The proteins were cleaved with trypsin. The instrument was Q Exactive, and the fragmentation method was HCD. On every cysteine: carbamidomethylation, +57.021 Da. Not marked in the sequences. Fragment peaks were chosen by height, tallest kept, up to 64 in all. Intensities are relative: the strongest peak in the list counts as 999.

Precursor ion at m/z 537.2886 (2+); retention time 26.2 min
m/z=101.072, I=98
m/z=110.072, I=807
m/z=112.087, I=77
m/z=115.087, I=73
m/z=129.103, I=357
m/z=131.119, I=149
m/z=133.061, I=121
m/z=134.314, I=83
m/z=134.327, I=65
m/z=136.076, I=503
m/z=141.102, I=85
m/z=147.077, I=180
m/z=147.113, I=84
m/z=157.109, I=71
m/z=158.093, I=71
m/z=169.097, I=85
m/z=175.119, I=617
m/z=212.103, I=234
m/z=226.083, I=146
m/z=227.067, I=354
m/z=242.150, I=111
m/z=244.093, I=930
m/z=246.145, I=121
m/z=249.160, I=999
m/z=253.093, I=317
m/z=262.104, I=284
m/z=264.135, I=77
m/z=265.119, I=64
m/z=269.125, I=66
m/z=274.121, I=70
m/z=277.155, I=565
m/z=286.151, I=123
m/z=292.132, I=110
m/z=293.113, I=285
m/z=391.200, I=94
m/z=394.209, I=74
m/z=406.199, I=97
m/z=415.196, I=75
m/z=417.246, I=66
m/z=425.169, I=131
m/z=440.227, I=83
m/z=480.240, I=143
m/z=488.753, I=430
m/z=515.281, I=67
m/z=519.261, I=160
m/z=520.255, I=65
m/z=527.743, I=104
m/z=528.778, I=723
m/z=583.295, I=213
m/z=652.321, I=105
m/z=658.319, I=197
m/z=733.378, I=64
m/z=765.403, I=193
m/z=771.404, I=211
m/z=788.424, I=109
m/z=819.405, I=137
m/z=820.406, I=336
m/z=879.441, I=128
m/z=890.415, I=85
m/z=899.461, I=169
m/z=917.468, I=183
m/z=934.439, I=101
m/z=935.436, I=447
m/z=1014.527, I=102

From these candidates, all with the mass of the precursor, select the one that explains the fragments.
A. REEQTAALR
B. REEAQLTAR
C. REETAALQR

C (REETAALQR).

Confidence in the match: high
Peak annotations: p-NH3^2+ (528.778), y1 (175.119), b7 (771.404), b6 (658.319), y8 (917.468), b8 (899.461), b2 (286.151), y7 (788.424), Q immonium (101.072), R-NH3 immonium (112.087), b3 (415.196), y1-NH3 (158.093), y1-H2O (157.109), b2-NH3 (269.125)